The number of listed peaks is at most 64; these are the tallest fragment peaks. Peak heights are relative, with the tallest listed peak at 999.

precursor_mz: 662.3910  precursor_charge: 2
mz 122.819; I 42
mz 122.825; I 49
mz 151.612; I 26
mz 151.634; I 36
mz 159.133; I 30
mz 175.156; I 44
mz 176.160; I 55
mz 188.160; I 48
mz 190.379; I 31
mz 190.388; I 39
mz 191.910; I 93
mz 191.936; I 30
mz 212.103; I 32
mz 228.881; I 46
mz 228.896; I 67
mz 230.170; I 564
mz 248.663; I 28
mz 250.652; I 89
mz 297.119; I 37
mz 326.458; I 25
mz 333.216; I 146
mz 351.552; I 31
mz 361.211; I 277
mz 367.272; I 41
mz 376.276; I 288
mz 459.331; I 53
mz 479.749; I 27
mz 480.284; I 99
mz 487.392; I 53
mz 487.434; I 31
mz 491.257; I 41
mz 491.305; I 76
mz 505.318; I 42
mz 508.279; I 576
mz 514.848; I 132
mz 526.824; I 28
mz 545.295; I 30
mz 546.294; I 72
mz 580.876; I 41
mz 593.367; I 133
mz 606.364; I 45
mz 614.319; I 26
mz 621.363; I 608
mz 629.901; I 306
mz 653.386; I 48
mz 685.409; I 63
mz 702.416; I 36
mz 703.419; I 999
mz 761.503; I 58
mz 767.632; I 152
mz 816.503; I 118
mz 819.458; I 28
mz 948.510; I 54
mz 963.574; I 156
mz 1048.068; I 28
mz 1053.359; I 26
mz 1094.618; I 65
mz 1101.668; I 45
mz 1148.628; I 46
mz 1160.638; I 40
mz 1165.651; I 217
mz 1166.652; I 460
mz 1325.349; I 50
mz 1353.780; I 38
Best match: [TMT6plex]-MFIPTEK[TMT6plex] - very strong, 99%
Formula: C56[13C]8H104N10[15N]2O15S; Bonds covered: 6 of 6; Species: Lacticaseibacillus rhamnosus; Neutral mass: 1322.767 Da
Assigned peaks:
ion	m/z
whole tag	230.170
a1	333.216
b1	361.211
y1	376.276
a2	480.284
y2	505.318
b2	508.279
a3	593.367
y3	606.364
b3	621.363
precursor-H2O++	653.386
y4-H2O	685.409
y4	703.419
y5	816.503
b5	819.458
b6	948.510
y6	963.574

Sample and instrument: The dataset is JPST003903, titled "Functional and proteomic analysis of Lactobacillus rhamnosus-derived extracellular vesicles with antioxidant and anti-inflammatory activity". Sample from Lacticaseibacillus rhamnosus. Conditions of this sample: strain: BS-Pro-8 (KCTC 15876BP); material: bacterial vesicles (extracellular vesicles and cell-derived vesicles, pooled); method: TMT 6-plex, nano-LC C18, Orbitrap Exploris 480; tmt channels: extracellular vesicles and cell-derived vesicles. Cleaved with trypsin. MS/MS fragmentation: HCD.